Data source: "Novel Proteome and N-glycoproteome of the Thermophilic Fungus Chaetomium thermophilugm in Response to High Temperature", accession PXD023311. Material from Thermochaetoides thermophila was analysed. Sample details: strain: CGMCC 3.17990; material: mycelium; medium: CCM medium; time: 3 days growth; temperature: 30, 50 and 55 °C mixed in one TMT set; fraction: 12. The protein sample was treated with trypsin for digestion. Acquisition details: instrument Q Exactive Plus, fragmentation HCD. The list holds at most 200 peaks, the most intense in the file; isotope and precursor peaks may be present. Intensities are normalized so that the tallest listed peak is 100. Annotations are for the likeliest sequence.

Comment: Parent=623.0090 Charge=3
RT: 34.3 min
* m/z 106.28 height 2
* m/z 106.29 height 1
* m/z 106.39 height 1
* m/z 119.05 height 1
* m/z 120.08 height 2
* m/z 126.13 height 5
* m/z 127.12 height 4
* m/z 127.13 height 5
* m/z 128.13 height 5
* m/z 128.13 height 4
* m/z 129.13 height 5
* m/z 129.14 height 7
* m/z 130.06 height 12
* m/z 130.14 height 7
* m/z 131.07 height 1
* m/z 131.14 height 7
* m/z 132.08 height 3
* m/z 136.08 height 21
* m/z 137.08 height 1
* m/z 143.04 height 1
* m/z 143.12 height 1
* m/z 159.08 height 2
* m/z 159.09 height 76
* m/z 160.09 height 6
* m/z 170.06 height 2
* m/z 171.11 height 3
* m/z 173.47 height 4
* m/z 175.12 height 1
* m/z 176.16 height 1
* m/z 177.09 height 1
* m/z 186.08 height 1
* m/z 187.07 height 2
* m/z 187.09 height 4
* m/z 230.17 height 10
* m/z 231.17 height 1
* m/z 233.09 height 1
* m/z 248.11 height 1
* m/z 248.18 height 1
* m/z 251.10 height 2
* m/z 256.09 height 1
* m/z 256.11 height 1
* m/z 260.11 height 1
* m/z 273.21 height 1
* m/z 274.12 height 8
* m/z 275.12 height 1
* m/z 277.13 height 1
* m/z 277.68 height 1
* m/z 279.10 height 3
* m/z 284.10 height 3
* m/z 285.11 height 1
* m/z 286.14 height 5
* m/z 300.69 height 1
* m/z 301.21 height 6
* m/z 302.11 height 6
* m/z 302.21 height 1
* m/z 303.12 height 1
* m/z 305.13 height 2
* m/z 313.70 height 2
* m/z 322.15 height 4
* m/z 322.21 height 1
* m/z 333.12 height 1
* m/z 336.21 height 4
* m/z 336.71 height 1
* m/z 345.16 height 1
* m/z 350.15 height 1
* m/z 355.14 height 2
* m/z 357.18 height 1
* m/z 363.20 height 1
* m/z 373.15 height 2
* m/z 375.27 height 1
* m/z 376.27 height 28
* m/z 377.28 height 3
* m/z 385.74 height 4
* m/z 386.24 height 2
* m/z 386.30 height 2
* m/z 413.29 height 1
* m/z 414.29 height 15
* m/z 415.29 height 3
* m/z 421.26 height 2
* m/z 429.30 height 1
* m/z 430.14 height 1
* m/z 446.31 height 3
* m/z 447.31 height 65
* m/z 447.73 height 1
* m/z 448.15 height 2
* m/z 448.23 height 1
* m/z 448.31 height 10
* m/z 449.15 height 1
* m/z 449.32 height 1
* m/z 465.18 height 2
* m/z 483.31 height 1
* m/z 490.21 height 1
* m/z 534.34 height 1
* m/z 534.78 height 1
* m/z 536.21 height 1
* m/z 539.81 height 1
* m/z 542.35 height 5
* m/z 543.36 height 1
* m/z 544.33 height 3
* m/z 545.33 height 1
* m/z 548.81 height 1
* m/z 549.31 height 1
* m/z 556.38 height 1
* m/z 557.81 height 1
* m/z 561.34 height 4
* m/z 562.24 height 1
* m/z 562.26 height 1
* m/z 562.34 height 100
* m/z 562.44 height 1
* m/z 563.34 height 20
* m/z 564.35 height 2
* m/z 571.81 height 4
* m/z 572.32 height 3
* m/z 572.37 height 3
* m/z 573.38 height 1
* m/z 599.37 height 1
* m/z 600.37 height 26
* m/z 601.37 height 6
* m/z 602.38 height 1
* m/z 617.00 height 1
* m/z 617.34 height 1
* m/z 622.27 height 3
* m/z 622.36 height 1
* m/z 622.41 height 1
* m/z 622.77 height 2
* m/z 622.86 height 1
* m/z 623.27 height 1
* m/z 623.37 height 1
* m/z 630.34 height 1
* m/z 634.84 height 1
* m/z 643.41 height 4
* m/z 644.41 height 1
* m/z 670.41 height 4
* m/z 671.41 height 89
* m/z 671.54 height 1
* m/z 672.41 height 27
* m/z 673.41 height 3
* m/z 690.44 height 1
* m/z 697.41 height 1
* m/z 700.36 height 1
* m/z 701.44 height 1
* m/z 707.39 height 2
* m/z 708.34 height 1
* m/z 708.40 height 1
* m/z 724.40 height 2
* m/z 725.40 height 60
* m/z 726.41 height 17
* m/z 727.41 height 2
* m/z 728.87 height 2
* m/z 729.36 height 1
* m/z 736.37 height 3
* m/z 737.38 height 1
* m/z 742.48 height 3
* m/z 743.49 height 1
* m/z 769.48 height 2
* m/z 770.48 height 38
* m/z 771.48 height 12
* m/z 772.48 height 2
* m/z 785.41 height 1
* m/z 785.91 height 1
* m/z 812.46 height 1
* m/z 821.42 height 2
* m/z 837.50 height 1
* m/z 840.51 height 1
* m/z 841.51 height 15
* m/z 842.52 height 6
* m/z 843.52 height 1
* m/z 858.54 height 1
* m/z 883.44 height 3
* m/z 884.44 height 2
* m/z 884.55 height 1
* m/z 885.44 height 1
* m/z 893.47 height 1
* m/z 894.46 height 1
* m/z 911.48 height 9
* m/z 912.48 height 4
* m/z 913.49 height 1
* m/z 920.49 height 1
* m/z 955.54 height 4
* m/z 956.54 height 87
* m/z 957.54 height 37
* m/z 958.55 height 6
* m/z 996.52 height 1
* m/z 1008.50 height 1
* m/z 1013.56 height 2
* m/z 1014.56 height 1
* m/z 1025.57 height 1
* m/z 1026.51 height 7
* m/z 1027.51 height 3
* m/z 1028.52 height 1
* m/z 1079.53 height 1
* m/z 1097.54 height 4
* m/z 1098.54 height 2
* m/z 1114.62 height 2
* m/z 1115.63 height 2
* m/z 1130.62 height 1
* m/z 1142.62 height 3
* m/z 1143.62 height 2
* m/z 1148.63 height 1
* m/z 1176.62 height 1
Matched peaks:
376.27 y1 +K[+229.1629]
447.31 y2 +A
562.34 y3 +D
725.40 y4 +Y
363.20 y4^2+
911.48 y5 +W
1026.51 y6 +D
1097.54 y7 +A
301.21 b1 +[+229.1629]-A
414.29 b2 +L
600.37 b3 +W
671.41 b4 +A
770.48 b5 +V
841.51 b6 +A
956.54 b7 +D
1142.62 b8 +W
429.30 y2-H2O
544.33 y3-H2O
707.39 y4-H2O
893.47 y5-H2O
894.46 y5-NH3
447.73 y5-NH3^2+
1008.50 y6-H2O
1079.53 y7-H2O
273.21 a1
386.30 a2
572.37 a3
643.41 a4
742.48 a5
1114.62 a8
617.00 parent-H2O^3+
143.12 internal AV-CO
159.08 internal AD-CO
171.11 internal AV
187.07 internal AD
251.10 internal YD-CO
274.12 internal DW-CO
279.10 internal YD
286.14 internal VAD
302.11 internal DW
322.15 internal WY-CO
350.15 internal WY
357.18 internal AVAD
373.15 internal ADW
465.18 internal DWY
536.21 internal ADWY
136.08 Y immonium
159.09 W immonium
230.17 whole tag
126.13 tag reporter
127.12 tag reporter
127.13 tag reporter
128.13 tag reporter
128.13 tag reporter
129.13 tag reporter
129.14 tag reporter
130.14 tag reporter
131.14 tag reporter
137.08 Y immonium isotope
160.09 W immonium isotope
231.17 whole tag isotope
275.12 internal DW-CO isotope
302.21 b1 isotope
303.12 internal DW isotope
377.28 y1 isotope
415.29 b2 isotope
448.23 y5-NH3^2+ isotope
545.33 y3-H2O isotope
563.34 y3 isotope
564.35 y3 2nd isotope
573.38 a3 isotope
601.37 b3 isotope
602.38 b3 2nd isotope
617.34 parent-H2O^3+ isotope
644.41 a4 isotope
672.41 b4 isotope
673.41 b4 2nd isotope
708.40 y4-H2O isotope
726.41 y4 isotope
727.41 y4 2nd isotope
743.49 a5 isotope
771.48 b5 isotope
772.48 b5 2nd isotope
842.52 b6 isotope
843.52 b6 2nd isotope
912.48 y5 isotope
913.49 y5 2nd isotope
957.54 b7 isotope
958.55 b7 2nd isotope
1027.51 y6 isotope
1028.52 y6 2nd isotope
1098.54 y7 isotope
1115.63 a8 isotope
1143.62 b8 isotope
Top candidate: [+229.1629]-ALWAVADWYDAK[+229.1629] (high, 99%)
Molecular formula: C84[13C]8H133N17[15N]2O22 | Theoretical neutral mass: 1866.0082 Da | Precursor error: -1.6 ppm | Matched intensity: 85% | Cleavages seen: 11 of 11 | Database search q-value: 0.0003 | Stretches of unproven order: none